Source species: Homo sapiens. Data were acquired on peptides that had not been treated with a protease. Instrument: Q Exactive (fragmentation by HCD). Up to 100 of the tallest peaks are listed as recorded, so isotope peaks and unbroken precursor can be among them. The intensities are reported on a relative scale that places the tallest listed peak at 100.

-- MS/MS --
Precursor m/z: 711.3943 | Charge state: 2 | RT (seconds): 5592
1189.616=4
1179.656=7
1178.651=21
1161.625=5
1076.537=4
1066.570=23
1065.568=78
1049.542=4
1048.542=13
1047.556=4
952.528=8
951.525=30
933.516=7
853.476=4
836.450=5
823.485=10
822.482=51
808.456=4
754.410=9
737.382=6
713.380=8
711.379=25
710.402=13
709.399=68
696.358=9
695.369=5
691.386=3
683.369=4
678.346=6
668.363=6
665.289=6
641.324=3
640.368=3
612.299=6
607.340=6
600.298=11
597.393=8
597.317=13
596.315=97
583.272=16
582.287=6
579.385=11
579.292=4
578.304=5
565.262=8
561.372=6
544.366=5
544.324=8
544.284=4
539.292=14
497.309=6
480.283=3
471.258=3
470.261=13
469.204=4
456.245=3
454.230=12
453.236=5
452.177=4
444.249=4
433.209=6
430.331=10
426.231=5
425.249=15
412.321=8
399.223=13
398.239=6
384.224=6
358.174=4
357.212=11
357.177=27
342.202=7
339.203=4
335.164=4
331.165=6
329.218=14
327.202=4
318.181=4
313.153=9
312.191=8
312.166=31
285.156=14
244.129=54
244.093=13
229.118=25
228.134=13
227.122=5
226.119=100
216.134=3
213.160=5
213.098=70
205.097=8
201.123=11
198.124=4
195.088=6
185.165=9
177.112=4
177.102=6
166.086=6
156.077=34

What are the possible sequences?
GSVINELIGNLVGH
Posterior probability: 99%

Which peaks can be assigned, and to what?
b_3-H2O = 226.119 | y_6 = 596.315 | y_10 = 1065.568 | y_2 = 213.098 | y_7 = 709.399 | b_3 = 244.129 | y_8 = 822.482 | y_1 = 156.077 | y_3 = 312.166 | y_9 = 951.525 | internal INE = 357.177 | y_10 iso1 = 1066.570 | y_11 = 1178.651 | b_6-NH3 = 583.272 | y_4 = 425.249 | internal IGN = 285.156 | y_5 = 539.292 | a_4 = 329.218 | internal IN = 228.134 | y_6 iso1 = 597.317 | y_10-NH3 = 1048.542 | internal NE = 244.093 | internal INEL = 470.261 | y_7 iso1 = 710.402 | b_5-NH3 = 454.230 | b_4 = 357.212 | b_6 = 600.298 | y_8 iso1 = 823.485 | b_7-NH3 = 696.358 | internal VI-CO = 185.165 | y_9 iso1 = 952.528 | b_7 = 713.380 | y_11 iso1 = 1179.656 | y_9-H2O = 933.516 | b_6-H2O = 582.287 | internal GNLV = 384.224 | internal LIGN = 398.239 | y_2-H2O = 195.088 | b_7-H2O = 695.369 | y_11-NH3 = 1161.625 | internal VI = 213.160 | b_3-H2O iso1 = 227.122 | y_6-NH3 = 579.292 | y_10-H2O = 1047.556 | y_10-NH3 iso1 = 1049.542 | b_4-H2O = 339.203 | internal VIN = 327.202 | b_8-H2O = 808.456 | a_3 = 216.134 | b_5 = 471.258 | internal VINE = 456.245

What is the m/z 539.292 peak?
The ion observed at m/z 539.292 is y_5. It represents the last 5 residues (NLVGH), charge 1+.

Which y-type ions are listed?
y1, y2, y3, y4, y5, y6, y7, y8, y9, y10 and y11.

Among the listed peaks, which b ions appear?
b3, b4, b5, b6 and b7.